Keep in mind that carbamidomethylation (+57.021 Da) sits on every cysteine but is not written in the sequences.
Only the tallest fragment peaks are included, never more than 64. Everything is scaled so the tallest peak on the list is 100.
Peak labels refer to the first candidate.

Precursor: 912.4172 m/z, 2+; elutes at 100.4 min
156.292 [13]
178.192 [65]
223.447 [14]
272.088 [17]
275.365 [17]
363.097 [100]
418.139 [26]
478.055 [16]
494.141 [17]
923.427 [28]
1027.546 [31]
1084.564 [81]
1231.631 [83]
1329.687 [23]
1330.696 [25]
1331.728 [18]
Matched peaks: b3 = 363.10, y12 = 1231.63, y11 = 1084.56, y10 = 1027.55, y13 = 1330.70, b4 = 494.14
Plausible peptides:
1. SCDMVFGPANLGEDAIK - probable
PTMs: only the fixed ones
Elemental formula: C77H122N20O27S2
Calculated monoisotopic mass: 1822.8230 Da
Share of listed intensity explained: 59%
Cleavages seen: 5 of 16
Organism: Homo sapiens
Measured neutral mass: 1822.820 Da

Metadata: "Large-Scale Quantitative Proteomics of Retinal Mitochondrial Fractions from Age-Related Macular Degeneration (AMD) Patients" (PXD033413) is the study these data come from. Organism: Homo sapiens. Experimental condition: material: retinal pigment epithelium, organelle-enriched fraction; clinical group: no AMD (Minnesota Grading System stage 1). The digesting enzyme was trypsin. Instrument used: Orbitrap Fusion Lumos.